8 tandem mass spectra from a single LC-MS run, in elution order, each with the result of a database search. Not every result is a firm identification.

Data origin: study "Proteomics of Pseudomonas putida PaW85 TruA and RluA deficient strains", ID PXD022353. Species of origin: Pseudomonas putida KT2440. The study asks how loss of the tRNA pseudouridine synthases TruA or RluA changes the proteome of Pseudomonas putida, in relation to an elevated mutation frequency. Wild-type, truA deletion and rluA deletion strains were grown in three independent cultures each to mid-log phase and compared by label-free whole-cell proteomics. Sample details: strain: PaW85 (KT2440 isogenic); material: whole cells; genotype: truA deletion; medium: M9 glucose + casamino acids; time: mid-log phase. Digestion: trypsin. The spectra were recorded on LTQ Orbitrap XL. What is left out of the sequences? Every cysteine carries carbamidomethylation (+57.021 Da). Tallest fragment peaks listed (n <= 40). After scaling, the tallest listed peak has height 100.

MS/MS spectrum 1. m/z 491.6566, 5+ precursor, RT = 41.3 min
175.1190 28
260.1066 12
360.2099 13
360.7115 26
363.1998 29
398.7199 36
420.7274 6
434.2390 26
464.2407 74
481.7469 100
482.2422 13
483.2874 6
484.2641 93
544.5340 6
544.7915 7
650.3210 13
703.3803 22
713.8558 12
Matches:
1. VCQVTGKGPVTGNNISHANNKTR as its M+2 isotope 0.90
Formula: C100H170N36O34S
Species: Pseudomonas putida
Residues whose order the peaks leave open: V1-C2, Q3-P9, T11-S16, A18-T22
Annotated peaks: y1 175.1190, b2 260.1066, y7++ 420.7274, b9++ 464.2407, y6 703.3803, y13++ 713.8558

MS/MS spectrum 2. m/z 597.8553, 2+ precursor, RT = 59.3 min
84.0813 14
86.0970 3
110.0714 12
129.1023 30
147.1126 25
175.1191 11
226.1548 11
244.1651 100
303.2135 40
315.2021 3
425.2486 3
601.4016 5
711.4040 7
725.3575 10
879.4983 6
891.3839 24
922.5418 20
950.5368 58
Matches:
1. RLSPGISPAAPK as its M+1 isotope 0.90
Formula: C53H92N16O15
Species: Pseudomonas putida
Residues whose order the peaks leave open: R1-S7, P8-A9
Annotated peaks: immonium K-NH3 84.0813, immonium L/I 86.0970, y1-H2O 129.1023, y1 147.1126, y2-H2O 226.1548, y2 244.1651, y3 315.2021, b7 711.4040, b9 879.4983, a10 922.5418, b10 950.5368

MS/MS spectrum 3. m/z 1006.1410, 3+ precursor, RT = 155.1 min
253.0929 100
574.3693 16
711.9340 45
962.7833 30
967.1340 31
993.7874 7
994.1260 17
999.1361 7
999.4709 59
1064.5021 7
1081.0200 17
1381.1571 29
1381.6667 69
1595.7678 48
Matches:
1. DHGNSDQVGGLEEALRGVDNCTDASLRK as its M+3 isotope 0.60
2. something unlisted 0.40
Annotated peaks: b2 253.0929, y5 574.3693, p-H2O+++ 999.1361, p-NH3+++ 999.4709, y9 1064.5021, y20++ 1081.0200, y26++ 1381.1571, y26++ iso1 1381.6667

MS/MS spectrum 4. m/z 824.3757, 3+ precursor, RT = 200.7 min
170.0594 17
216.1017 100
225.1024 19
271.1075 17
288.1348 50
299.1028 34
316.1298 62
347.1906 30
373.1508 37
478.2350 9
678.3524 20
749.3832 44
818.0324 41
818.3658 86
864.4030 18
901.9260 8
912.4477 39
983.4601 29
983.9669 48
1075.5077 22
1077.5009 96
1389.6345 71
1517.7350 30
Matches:
1. WEGMYDAVKGEQYYASLMAEK as its M+2 isotope 0.99
Formula: C111H161N25O35S2
Species: Pseudomonas putida
Residues whose order the peaks leave open: W1-E2, D6-V8, G10-Q12, S16-L17, A19-K21
Annotated peaks: a2 288.1348, b2 316.1298, y3 347.1906, b3 373.1508, y4 478.2350, y6 678.3524, y7 749.3832, p-NH3+++ 818.0324, p-NH3+++ iso1 818.3658, y16++ 901.9260, y8 912.4477, y17++ 983.4601, y17++ iso1 983.9669, y9 1075.5077, y19++ 1077.5009, y12 1389.6345, y13 1517.7350

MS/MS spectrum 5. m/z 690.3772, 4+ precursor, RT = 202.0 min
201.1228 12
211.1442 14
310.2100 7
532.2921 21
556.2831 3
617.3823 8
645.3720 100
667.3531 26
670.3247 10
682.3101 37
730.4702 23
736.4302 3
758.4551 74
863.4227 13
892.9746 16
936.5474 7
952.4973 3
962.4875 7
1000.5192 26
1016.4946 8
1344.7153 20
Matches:
1. RFEVLIPSDGSVISGYTTVINKYAK as its M+1 isotope 0.90
Formula: C126H201N31O38
Species: Pseudomonas putida
Residues whose order the peaks leave open: R1-V4, P7-I13, S14-T17, T18-V19, I20-K25
Annotated peaks: y2-NH3 201.1228, internal-IP 211.1442, b4 532.2921, b5 645.3720, y19+++ 667.3531, y6 736.4302, b6 758.4551, y8 936.5474, y19++ 1000.5192, y12 1344.7153

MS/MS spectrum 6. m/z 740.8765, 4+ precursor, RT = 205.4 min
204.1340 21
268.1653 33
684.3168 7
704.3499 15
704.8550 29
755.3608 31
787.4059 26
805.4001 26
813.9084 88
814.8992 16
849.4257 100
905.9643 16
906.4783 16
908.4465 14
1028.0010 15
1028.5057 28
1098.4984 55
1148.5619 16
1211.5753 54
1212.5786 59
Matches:
1. EAKELAYVDEIAGLEQREYLAEYAGK as its M+2 isotope 0.60
2. something unlisted 0.40
Annotated peaks: y2 204.1340, b7 805.4001, y14++ 813.9084, y15++ 849.4257, y16++ 905.9643, y18++ 1028.0010, y18++ iso1 1028.5057

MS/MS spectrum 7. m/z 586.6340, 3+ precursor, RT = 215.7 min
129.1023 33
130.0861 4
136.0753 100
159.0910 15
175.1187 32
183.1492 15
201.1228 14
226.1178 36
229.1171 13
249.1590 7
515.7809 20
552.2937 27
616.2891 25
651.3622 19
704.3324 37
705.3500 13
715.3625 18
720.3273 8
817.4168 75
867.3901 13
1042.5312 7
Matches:
1. DGVRFELPQVFFM(+15.99)R as its M+1 isotope 0.90
Formula: C81H121N21O21S
Species: Pseudomonas putida
Residues whose order the peaks leave open: D1-E6, P8-Q9, F11-M13
Annotated peaks: y1 175.1187, y4-CH4SO 552.2937, y4 616.2891, y5-CH4SO 651.3622, b6 704.3324, y5 715.3625, b7 817.4168, b9 1042.5312

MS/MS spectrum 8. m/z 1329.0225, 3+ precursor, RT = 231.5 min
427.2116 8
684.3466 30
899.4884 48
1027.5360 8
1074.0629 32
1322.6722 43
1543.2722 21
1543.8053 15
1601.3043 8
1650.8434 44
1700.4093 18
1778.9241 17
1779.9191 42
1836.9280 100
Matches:
1. FAAHSAVVDLQHVLNLSESKPLAMSFYQPLTQVGER as its M+2 isotope 0.35
2. FAAHSAVVDLQHVLN(+0.98)LSESKPLAMSFYQPLTQVGER as its M+1 isotope 0.20
3. FAAHSAVVDLQ(+0.98)HVLNLSESKPLAMSFYQPLTQVGER as its M+1 isotope 0.05
4. something unlisted 0.40
The 1 Da shift has two readings: isotope or deamidation.
Annotated peaks (first sequence): b4 427.2116, b7 684.3466, y8 899.4884, b20++ 1074.0629, p-NH3+++ 1322.6722, y32++ 1778.9241, y16 1836.9280